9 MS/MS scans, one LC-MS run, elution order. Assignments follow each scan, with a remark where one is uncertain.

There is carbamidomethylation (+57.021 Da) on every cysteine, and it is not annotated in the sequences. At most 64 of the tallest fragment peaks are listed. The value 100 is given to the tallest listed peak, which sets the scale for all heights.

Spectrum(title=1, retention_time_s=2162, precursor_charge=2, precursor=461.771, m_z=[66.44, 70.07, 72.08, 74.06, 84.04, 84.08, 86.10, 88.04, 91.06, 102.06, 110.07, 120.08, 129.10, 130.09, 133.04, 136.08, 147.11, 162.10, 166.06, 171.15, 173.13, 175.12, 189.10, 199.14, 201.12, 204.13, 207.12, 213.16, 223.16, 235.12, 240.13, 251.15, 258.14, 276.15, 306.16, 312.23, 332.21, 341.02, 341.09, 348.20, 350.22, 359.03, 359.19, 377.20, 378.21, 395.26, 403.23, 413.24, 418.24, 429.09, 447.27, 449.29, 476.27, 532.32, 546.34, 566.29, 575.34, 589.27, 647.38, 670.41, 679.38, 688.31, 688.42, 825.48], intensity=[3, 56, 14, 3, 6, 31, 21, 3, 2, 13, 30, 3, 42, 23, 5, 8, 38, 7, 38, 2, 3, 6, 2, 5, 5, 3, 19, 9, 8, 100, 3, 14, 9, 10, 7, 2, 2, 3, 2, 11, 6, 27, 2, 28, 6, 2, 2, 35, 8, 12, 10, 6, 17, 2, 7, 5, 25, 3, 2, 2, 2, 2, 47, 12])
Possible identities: {"PHLVVTEK": 0.99}
Modifications: none
Molecular formula: C42H71N11O12
Theoretical neutral mass: 921.5284 Da
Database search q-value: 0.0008
Peak identities:
mz,ion
70.07,immonium P
72.08,immonium V
74.06,immonium T
84.04,immonium E-H2O
84.08,immonium K-NH3
86.10,immonium L/I
102.06,immonium E
110.07,immonium H
129.10,y1-H2O
130.09,y1-NH3
147.11,y1
171.15,VV-CO internal
173.13,VT-CO internal
199.14,VV internal
201.12,VT internal
207.12,a2
213.16,LV internal
223.16,HL-CO internal
235.12,b2
251.15,HL internal
258.14,y2-H2O
276.15,y2
312.23,LVV internal
348.20,b3
350.22,HLV internal
359.19,y3-H2O
377.20,y3
413.24,y7²⁺
447.27,b4
449.29,HLVV internal
476.27,y4
546.34,b5
575.34,y5
647.38,b6
670.41,y6-H2O
688.42,y6
825.48,y7

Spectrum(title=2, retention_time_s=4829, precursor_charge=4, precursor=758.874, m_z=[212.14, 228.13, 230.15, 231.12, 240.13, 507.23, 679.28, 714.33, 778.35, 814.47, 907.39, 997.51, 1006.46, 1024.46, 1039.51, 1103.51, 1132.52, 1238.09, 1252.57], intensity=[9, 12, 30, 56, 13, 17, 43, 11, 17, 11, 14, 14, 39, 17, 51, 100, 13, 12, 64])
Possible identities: {"MVVTKPEGQEQFQVAEKPVEVGDGM(ox)QR": 0.90}
Modifications: oxidation on M25
Molecular formula: C129H210N36O44S2
Theoretical neutral mass: 3031.4743 Da
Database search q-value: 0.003
Peak identities:
mz,ion
212.14,TK-H2O internal
228.13,QV internal
230.15,TK internal
231.12,b2
507.23,y4
679.28,y6
778.35,y7
907.39,y8
1006.46,y9
1039.51,y10-CH4SO
1103.51,y10

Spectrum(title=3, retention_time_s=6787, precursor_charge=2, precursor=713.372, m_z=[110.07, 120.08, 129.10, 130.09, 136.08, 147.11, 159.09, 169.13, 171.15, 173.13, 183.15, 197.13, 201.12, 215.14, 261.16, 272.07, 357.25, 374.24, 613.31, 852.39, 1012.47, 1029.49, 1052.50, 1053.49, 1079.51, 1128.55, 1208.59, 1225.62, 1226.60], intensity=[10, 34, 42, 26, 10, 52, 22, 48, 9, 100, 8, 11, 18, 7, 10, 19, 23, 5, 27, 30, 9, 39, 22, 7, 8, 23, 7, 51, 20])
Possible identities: {"SLPVGNTVFDLNK and a sodium ion in place of a proton (+21.982 Da), position not fixed by the fragments": 0.90}
Peak identities:
mz,ion
120.08,immonium F
129.10,y1-H2O
130.09,y1-NH3
147.11,y1
169.13,PV-CO internal
173.13,a2
197.13,PV internal
201.12,b2
261.16,y2
374.24,y3
613.31,y11²⁺
1012.47,y9-NH3
1029.49,y9
1052.50,b10
1128.55,y10
1208.59,y11-NH3
1225.62,y11

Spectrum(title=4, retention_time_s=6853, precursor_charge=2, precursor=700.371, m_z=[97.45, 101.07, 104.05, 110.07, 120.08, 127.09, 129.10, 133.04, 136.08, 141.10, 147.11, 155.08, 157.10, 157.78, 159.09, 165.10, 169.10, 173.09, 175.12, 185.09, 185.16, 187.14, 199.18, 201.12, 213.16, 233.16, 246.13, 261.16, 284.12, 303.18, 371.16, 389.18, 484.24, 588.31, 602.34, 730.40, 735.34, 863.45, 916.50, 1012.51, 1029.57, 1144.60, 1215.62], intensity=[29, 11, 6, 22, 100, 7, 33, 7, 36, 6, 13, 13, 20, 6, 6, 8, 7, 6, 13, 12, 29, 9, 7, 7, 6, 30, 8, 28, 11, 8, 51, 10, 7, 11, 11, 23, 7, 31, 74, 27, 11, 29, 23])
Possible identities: {"SPADISVQWLQR": 0.99}
Modifications: none
Molecular formula: C62H98N18O19
Theoretical neutral mass: 1398.7256 Da
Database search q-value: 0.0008
Peak identities:
mz,ion
101.07,immonium Q
157.10,a2
159.09,immonium W
175.12,y1
185.09,b2
284.12,PAD internal
303.18,y2
371.16,b4
484.24,b5
602.34,y4
730.40,y5
916.50,y7
1029.57,y8
1144.60,y9
1215.62,y10

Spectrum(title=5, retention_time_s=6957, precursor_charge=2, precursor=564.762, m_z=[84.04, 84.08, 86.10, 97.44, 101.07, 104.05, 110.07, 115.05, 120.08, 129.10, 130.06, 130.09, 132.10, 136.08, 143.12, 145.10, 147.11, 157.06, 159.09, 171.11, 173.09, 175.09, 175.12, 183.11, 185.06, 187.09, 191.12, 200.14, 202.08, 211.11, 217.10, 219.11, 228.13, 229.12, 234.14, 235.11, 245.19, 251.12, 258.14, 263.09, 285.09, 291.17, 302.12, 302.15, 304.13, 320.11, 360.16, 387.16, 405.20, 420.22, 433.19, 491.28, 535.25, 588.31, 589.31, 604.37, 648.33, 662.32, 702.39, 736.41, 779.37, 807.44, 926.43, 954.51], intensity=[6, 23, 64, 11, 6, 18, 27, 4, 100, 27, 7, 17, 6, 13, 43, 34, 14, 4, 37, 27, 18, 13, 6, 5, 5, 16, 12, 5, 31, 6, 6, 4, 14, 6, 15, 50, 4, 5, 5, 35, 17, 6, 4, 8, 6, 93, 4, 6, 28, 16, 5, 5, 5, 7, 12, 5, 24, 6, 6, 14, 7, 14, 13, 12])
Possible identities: {"SNFMLDWSK via the M+1 peak": 0.99}
Modifications: none
Molecular formula: C51H74N12O15S
Theoretical neutral mass: 1126.5117 Da
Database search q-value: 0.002
Peak identities:
mz,ion
84.08,immonium K-NH3
86.10,immonium L/I
104.05,immonium M
120.08,immonium F
129.10,y1-H2O
130.09,y1-NH3
147.11,y1
159.09,immonium W
185.06,b2-NH3
202.08,b2
234.14,y2
360.16,MLD internal
420.22,y3
535.25,y4
648.33,y5
779.37,y6
926.43,y7

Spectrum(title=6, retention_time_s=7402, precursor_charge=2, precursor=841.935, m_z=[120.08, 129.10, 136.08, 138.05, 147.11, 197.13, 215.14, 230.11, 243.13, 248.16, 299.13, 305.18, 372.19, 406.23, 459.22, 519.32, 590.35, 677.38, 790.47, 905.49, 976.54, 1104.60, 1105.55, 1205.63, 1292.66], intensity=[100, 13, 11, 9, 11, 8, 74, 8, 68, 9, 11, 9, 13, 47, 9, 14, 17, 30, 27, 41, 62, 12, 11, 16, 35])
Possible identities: {"ELFSTQADLSAITGTK via the M+1 peak": 0.99}
Modifications: none
Molecular formula: C73H120N18O27
Theoretical neutral mass: 1680.8570 Da
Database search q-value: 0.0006
Peak identities:
mz,ion
120.08,immonium F
129.10,y1-H2O
147.11,y1
215.14,a2
230.11,TQ internal
243.13,b2
248.16,y2
305.18,y3
372.19,b3-H2O
406.23,y4
519.32,y5
590.35,y6
677.38,y7
790.47,y8
905.49,y9
976.54,y10
1104.60,y11
1205.63,y12
1292.66,y13

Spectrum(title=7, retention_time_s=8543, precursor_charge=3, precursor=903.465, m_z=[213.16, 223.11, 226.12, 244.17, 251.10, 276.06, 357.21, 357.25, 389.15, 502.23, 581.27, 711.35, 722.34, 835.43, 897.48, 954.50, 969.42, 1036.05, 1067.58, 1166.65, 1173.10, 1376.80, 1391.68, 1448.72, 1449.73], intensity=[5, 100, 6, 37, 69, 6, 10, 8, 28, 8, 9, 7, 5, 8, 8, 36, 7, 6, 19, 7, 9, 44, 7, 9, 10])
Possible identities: {"SYLCDLIESNHPIVLGPNNTNLPK": 0.90}
Modifications: only the fixed ones
Molecular formula: C119H190N32O38S
Theoretical neutral mass: 2707.3640 Da
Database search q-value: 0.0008
Peak identities:
mz,ion
213.16,IV internal
223.11,a2
244.17,y2
251.10,b2
276.06,CD internal
357.25,y3
389.15,LCD internal
502.23,LCDL internal
897.48,y8
954.50,y9
1067.58,y10
1166.65,y11
1173.10,y21²⁺
1376.80,y13

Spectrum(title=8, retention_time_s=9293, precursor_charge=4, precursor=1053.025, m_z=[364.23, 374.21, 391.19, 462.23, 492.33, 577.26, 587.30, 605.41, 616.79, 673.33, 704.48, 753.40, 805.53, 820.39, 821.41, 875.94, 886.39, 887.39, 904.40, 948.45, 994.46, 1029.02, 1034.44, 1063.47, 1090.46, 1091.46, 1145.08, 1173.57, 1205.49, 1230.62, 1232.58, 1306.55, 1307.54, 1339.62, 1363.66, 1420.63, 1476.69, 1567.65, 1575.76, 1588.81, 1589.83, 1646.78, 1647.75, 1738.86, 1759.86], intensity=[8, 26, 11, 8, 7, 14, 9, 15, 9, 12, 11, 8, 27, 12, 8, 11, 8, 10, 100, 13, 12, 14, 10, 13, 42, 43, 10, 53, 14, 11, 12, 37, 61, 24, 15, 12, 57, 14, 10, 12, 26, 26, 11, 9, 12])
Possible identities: {"LKHLIVTPAGCGEQN(deam)MIGMTPTVIAVHYLDQTEQWEK": 0.55, "LKHLIVTPAGCGEQ(deam)NMIGMTPTVIAVHYLDQTEQWEK": 0.30}
Peak identities (best match):
mz,ion
364.23,HLI internal
462.23,y3
492.33,b4
587.30,y14³⁺
605.41,b5
704.48,b6
805.53,b7
820.39,y6
875.94,b16²⁺
948.45,y7
1029.02,y17²⁺
1063.47,y8
1145.08,y19²⁺
1173.57,y20²⁺
1339.62,y10
1476.69,y11
1575.76,y12
1646.78,y13
1759.86,y14

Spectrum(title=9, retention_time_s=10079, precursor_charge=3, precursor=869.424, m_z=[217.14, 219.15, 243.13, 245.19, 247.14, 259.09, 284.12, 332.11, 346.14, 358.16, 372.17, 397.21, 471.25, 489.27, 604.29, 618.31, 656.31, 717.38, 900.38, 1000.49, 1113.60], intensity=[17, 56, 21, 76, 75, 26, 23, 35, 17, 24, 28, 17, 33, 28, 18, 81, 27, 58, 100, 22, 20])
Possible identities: {"FVIEEVPGELMQEDLATDDVMLL": 0.90}
Modifications: none
Molecular formula: C115H184N24O40S2
Theoretical neutral mass: 2605.2543 Da
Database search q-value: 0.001
Peak identities:
mz,ion
219.15,a2
243.13,IE internal
245.19,y2
247.14,b2
259.09,EE internal
284.12,PGE internal
332.11,TDD internal
346.14,DVM internal
358.16,EEV internal
372.17,IEE internal
397.21,PGEL internal
471.25,VIEE internal
489.27,b4
618.31,b5
656.31,PGELMQ internal
717.38,b6
1000.49,b9

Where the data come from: The proteins had been digested by trypsin. MS instrument: Q Exactive Plus.